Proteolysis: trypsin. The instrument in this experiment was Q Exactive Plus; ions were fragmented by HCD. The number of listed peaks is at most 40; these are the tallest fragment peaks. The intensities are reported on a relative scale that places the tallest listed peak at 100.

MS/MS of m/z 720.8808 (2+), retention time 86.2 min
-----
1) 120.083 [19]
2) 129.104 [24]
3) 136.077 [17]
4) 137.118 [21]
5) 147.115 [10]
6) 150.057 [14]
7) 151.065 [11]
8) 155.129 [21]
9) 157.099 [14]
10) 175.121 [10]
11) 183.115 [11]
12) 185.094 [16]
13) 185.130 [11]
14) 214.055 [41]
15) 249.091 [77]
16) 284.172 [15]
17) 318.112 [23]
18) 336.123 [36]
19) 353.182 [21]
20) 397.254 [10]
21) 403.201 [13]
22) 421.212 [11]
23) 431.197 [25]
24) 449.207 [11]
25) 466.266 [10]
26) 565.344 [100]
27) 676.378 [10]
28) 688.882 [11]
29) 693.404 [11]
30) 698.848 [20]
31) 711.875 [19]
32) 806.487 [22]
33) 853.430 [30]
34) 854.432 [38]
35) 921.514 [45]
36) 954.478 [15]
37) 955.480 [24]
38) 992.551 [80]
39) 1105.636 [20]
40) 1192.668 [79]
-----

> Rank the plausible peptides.
TM[Oxidation]SLADLQPALEK[Label:13C(6)15N(2)] (0.99)

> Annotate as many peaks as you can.
155.129 y1, 284.172 y2, 397.254 y3, 565.344 y5, 693.404 y6, 806.487 y7, 921.514 y8, 992.551 y9, 1105.636 y10, 1192.668 y11, 249.091 b2, 336.123 b3, 449.207 b4, 137.118 y1-H2O, 676.378 y6-NH3, 185.094 b2-CH4SO, 318.112 b3-H2O, 431.197 b4-H2O, 421.212 a4, 688.882 p-CH4SO^2, 711.875 p-H2O^2, 185.130 int. LA

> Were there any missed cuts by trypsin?
No, none.

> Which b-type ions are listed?
b2, b3 and b4.

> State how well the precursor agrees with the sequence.
Calc. m/z 720.8783, error +3.4 ppm.

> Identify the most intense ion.
The peak at m/z 565.344 is assigned to y5, which represents the last 5 residues (PALEK), charge 1+.